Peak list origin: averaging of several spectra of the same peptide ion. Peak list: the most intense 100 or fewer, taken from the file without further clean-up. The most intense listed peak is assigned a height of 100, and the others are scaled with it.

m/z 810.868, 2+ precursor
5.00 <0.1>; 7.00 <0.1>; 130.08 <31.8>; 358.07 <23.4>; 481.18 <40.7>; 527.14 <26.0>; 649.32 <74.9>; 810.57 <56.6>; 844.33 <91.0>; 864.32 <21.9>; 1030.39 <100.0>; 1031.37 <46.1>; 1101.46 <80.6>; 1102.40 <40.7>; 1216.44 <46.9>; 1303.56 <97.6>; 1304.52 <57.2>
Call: M[+15.9949]GLSDAADAAAAAAENR [fairly confident, 90%]
Mods: oxidation on M1; Formula: C63H105N21O27S; Calculated monoisotopic mass: 1619.7209 Da; Intensity explained: 67%; Bonds covered: 5 of 16
Fragment annotation: 844.33 -> y9 | 1030.39 -> y11 | 1031.37 -> y11 M+1 | 1101.46 -> y12 | 1102.40 -> y12 M+1 | 1216.44 -> y13 | 1303.56 -> y14 | 1304.52 -> y14 M+1

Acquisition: The specimen is from Zea mays. Fragmentation was done with HCD. MS2 resolution: low (0.5 m/z tolerance).